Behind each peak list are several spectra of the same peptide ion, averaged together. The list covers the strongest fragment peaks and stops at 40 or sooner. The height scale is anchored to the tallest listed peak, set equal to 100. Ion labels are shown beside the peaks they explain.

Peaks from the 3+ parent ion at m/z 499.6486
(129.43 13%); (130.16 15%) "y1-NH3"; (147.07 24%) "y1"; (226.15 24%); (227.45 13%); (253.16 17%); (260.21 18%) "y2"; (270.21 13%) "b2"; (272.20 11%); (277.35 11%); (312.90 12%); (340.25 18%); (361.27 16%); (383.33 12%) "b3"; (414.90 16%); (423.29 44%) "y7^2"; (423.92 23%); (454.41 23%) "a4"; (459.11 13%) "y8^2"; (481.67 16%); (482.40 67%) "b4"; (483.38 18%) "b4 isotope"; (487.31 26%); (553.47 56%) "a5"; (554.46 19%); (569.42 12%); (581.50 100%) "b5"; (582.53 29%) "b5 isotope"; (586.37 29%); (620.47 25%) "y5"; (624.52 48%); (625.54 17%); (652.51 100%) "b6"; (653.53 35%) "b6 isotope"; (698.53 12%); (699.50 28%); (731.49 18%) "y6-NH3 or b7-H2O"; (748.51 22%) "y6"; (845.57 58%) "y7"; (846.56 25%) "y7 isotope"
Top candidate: LRLVVAPQNFVIK - 99%
PTMs: none
Elemental formula: C71H121N19O16
Monoisotopic mass: 1495.9239 Da
Intensity explained: 65%
Bonds covered: 9 of 12
Stretches of unproven order: L1-R2, N9-V11

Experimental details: organism=Zea mays. The fragmentation method was HCD. MS2 resolution: low (0.5 m/z tolerance).